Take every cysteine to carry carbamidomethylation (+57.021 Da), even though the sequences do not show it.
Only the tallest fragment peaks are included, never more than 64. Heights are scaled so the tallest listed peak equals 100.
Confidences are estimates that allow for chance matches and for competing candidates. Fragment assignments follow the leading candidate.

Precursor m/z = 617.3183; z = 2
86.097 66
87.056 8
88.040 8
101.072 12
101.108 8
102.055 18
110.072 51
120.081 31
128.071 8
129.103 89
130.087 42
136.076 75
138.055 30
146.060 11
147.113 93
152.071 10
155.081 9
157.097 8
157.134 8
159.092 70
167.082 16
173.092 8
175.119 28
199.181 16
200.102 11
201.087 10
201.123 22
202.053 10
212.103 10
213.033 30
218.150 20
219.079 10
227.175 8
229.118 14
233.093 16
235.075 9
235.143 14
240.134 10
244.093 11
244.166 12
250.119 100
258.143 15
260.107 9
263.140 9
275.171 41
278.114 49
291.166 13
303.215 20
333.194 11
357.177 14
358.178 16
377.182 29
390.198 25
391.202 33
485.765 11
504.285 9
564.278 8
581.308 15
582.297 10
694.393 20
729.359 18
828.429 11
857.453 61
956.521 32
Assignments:
| m/z | ion |
|---|---|
| 147.113 | y1 |
| 303.215 | y2 |
| 581.308 | y4 |
| 694.393 | y5 |
| 857.453 | y6 |
| 956.521 | y7 |
| 278.114 | b2 |
| 377.182 | b3 |
| 129.103 | y1-H2O |
| 130.087 | y1-NH3 |
| 564.278 | y4-NH3 |
| 260.107 | b2-H2O |
| 87.056 | a1 |
| 250.119 | a2 |
| 235.143 | YV-CO internal |
| 263.140 | YV internal |
| 86.097 | imm L/I |
| 88.040 | imm D |
| 101.108 | imm K |
| 136.076 | imm Y |
Candidates:
* NYVYLYDRK | 99%
Chemical formula: C58H84N14O16; Calculated mass: 1232.6190 Da; Mass error: +2.5 ppm; Share of listed intensity explained: 50%; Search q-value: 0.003; From protein: NADH dehydrogenase [ubiquinone] 1 beta subcomplex subunit 3 (ndub-3, Q18095); Location: 45-53; Protein's organism: Caenorhabditis elegans; Observed mass: 1232.622 Da

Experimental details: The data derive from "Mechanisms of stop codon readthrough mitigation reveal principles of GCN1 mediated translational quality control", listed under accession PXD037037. The study covers Caenorhabditis elegans and Homo sapiens. Cleavage enzyme: trypsin. Spectra were recorded on Q Exactive HF using HCD fragmentation.